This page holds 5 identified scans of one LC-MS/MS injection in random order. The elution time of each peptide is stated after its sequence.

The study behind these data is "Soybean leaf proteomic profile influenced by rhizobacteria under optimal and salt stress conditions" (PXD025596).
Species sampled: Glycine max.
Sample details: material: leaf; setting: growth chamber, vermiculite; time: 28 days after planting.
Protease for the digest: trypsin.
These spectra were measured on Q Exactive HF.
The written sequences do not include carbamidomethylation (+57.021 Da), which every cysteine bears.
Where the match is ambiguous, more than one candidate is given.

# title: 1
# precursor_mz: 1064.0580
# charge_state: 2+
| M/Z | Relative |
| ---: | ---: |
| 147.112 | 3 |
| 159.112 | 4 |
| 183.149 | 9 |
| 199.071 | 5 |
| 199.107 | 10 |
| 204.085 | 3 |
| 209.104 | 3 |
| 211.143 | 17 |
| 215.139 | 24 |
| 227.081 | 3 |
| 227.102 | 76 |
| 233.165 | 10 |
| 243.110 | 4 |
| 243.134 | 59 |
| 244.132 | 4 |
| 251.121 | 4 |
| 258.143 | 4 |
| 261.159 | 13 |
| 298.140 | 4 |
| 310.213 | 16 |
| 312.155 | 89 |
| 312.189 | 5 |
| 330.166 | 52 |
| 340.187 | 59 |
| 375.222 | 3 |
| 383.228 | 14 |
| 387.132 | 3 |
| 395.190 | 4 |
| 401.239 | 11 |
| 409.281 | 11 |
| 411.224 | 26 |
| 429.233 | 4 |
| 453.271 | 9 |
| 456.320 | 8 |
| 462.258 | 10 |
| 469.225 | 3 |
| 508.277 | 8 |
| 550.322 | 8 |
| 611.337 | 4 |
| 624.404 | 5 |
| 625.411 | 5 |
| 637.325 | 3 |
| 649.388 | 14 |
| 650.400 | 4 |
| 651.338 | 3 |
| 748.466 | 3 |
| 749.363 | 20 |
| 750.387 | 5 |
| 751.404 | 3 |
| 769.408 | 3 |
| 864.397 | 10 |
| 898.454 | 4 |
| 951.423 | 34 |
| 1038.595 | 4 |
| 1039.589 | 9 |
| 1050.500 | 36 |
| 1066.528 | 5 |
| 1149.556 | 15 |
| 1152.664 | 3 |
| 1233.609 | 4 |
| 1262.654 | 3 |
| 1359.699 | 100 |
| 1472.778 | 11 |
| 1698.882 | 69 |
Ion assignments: 147.112 is y1; 375.222 is y3; 462.258 is y4; 749.363 is y7; 864.397 is y8; 951.423 is y9; 1050.500 is y10; 1149.556 is y11; 1262.654 is y12; 1359.699 is y13; 1472.778 is y14; 1698.882 is y16; 243.134 is b2; 330.166 is b3; 429.233 is b4; 258.143 is y2-H2O; 312.155 is b3-H2O; 411.224 is b4-H2O; 508.277 is b5-H2O; 637.325 is b6-H2O; 215.139 is a2; 401.239 is a4; 183.149 is int. LP-CO; 199.107 is int. PE-CO; 211.143 is int. LP; 227.102 is int. PE; 310.213 is int. PLV; 340.187 is int. PEL; 409.281 is int. PLVV; 453.271 is int. ELPL; 550.322 is int. PELPL; 611.337 is int. PLVVSD; 649.388 is int. PELPLV
Proposed peptides:
1. IESVPELPLVVSDSAESVEK | 0.99
Retention time: 110.4 min

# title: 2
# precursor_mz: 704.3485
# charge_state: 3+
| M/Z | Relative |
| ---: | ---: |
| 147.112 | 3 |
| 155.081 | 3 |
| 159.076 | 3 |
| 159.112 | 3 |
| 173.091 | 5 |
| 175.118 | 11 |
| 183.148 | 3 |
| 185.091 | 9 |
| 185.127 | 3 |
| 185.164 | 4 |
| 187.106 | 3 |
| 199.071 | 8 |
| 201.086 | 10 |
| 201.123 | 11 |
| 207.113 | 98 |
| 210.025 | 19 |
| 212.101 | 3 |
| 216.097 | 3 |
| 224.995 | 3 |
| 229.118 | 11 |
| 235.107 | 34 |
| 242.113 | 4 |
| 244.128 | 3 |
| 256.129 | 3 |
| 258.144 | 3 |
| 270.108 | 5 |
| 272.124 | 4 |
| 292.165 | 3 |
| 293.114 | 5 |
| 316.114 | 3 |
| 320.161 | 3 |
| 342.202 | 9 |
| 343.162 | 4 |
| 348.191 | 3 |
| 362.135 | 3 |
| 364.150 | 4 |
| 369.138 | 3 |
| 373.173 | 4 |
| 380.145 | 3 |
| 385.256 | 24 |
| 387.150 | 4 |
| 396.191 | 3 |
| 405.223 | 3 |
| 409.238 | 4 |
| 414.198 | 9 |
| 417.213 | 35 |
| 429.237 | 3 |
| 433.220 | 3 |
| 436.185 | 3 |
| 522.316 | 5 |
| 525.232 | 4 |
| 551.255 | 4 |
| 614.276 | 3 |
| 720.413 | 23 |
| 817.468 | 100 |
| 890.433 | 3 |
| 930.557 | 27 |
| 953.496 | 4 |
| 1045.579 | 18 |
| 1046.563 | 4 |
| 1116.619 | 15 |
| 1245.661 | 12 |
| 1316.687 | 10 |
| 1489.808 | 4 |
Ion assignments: 175.118 is y1; 385.256 is y3; 522.316 is y4; 720.413 is y6; 817.468 is y7; 409.238 is y7 2+; 930.557 is y8; 1045.579 is y9; 1116.619 is y10; 1245.661 is y11; 1316.687 is y12; 235.107 is b2; 364.150 is b3; 207.113 is a2; 155.081 is int. AT-H2O; 159.076 is int. SA; 173.091 is int. AT; 201.086 is int. AE; 201.123 is int. DL-CO; 229.118 is int. DL; 244.128 is int. TAA; 272.124 is int. AAE; 293.114 is int. YE; 316.114 is int. EAD; 343.162 is int. AAEA; 362.135 is int. YES-H2O; 373.173 is int. TAAE; 380.145 is int. YES; 387.150 is int. AEAD; 433.220 is int. PPTH
Proposed peptides:
1. AYESATTAAEADLPPTHPIR | 0.99
Retention time: 80.0 min

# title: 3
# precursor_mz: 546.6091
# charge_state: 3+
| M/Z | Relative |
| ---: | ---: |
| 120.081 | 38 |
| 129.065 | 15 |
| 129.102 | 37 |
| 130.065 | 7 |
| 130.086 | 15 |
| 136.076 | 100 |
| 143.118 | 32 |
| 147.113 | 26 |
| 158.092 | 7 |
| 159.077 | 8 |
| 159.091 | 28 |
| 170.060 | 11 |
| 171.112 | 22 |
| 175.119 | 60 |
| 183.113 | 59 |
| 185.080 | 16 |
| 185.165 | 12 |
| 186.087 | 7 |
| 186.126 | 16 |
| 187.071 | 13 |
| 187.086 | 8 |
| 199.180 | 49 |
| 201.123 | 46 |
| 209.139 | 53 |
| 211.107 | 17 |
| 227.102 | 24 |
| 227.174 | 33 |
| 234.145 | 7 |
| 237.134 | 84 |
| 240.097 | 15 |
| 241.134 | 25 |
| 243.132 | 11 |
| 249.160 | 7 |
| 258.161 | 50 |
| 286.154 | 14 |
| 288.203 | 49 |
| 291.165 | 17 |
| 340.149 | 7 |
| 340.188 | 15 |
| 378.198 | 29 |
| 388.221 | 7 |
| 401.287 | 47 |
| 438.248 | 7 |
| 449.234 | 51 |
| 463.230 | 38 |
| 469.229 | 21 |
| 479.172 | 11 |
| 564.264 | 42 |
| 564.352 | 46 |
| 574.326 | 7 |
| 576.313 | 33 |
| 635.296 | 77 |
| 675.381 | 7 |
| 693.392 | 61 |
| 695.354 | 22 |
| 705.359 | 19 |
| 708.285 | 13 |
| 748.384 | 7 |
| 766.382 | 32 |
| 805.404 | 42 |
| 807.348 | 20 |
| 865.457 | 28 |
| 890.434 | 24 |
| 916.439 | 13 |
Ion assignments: 147.113 is y1; 234.145 is y2; 291.165 is y3; 378.198 is y4; 449.234 is y5; 564.264 is y6; 635.296 is y7; 748.384 is y8; 805.404 is y9; 237.134 is b2; 463.230 is b4; 576.313 is b5; 705.359 is b6; 890.434 is b8; 129.102 is y1-H2O; 130.086 is y1-NH3; 916.439 is y10-NH3; 209.139 is a2; 340.188 is int. PEI; 469.229 is int. PEIE
Proposed peptides:
1. HVPEIEQGLADASGSK | 0.99
Retention time: 74.6 min

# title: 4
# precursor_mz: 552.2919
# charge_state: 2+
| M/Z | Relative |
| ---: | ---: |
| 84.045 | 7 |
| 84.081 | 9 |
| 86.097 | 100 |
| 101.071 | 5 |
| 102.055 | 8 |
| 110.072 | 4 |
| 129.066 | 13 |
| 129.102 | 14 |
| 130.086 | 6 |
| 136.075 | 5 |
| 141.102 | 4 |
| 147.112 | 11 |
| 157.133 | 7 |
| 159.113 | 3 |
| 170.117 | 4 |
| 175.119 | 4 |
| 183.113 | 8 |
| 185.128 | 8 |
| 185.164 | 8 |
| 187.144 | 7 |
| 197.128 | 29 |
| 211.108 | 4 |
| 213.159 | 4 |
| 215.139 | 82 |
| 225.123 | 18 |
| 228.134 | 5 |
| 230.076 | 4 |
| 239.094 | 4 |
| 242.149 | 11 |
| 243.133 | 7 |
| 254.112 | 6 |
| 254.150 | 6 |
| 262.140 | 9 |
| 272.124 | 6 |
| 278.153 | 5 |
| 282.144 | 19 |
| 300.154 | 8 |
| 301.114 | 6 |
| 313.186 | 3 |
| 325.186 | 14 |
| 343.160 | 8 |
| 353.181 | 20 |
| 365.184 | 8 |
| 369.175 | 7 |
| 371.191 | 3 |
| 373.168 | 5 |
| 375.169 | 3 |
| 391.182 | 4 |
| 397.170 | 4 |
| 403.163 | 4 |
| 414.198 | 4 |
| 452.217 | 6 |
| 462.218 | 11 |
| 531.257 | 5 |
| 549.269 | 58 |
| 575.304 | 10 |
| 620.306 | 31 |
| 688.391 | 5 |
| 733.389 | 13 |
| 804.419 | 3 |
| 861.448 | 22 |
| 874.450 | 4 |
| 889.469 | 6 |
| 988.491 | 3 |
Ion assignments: 147.112 is y1; 278.153 is y2; 365.184 is y3; 452.217 is y4; 549.269 is y5; 620.306 is y6; 733.389 is y7; 804.419 is y8; 861.448 is y9; 243.133 is b2; 300.154 is b3; 371.191 is b4; 129.102 is y1-H2O; 130.086 is y1-NH3; 531.257 is y5-H2O; 225.123 is b2-H2O; 282.144 is b3-H2O; 353.181 is b4-H2O; 102.055 is a1; 215.139 is a2; 101.071 is int. GA-CO; 129.066 is int. GA; 157.133 is int. AL-CO; 185.128 is int. AL; 242.149 is int. IGA; 254.112 is int. PSS-H2O; 272.124 is int. PSS; 313.186 is int. GALA; 403.163 is int. PSSM; 84.045 is imm. E-H2O; 84.081 is imm. K-NH3; 86.097 is imm. L/I
Proposed peptides:
1. EIGALAPSSMK | 0.99
Probable co-eluting peptide: LNDAILAEDK (2+, m/z 551.29): 228.134 is b2; 262.140 is y2; 343.160 is b3; 391.182 is y3; 414.198 is b4; 462.218 is y4; 575.304 is y5; 688.391 is y6; 874.450 is y8; 988.491 is y9
Retention time: 67.3 min

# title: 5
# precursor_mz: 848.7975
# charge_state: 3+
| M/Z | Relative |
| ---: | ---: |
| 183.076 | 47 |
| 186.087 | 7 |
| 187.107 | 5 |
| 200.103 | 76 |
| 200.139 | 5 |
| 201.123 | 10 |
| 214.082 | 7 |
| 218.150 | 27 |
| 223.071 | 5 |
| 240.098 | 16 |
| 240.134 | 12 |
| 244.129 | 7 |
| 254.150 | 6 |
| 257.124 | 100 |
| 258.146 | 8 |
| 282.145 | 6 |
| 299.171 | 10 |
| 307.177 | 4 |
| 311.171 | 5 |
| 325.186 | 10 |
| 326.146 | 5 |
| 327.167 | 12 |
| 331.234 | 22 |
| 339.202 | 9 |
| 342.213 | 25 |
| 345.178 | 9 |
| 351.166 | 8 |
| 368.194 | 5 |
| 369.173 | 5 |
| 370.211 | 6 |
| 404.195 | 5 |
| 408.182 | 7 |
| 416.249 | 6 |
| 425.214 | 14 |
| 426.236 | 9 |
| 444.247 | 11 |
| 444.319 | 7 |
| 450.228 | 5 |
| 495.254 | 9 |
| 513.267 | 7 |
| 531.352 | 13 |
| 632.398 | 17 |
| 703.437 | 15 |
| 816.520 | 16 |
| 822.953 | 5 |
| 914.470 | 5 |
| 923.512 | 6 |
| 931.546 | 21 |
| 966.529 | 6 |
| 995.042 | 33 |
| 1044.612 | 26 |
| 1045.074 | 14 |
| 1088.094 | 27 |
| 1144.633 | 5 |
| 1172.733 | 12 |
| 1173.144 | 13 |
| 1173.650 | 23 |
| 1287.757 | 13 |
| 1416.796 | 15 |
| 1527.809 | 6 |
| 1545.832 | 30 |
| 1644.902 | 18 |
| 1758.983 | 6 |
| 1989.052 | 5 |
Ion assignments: 218.150 is y2; 331.234 is y3; 444.319 is y4; 531.352 is y5; 632.398 is y6; 703.437 is y7; 816.520 is y8; 931.546 is y9; 1172.733 is y11; 1287.757 is y12; 1416.796 is y13; 1545.832 is y14; 1644.902 is y15; 822.953 is y15 2+; 966.529 is y18 2+; 995.042 is y19 2+; 1088.094 is y21 2+; 1144.633 is y22 2+; 1173.144 is y23 2+; 200.103 is b2; 257.124 is b3; 370.211 is b4; 200.139 is y2-H2O; 201.123 is y2-NH3; 1527.809 is y14-H2O; 183.076 is b2-NH3; 240.098 is b3-NH3; 342.213 is a4; 186.087 is int. QG; 187.107 is int. SV; 240.134 is int. GLS-H2O; 244.129 is int. DK; 258.146 is int. GLS; 299.171 is int. QGL; 345.178 is int. GSSL; 1173.650 is y23 2+ M+1
Proposed peptides:
1. AQGLSVGSSLVEEDKLDLATSLLAK | 0.99
Retention time: 116.4 min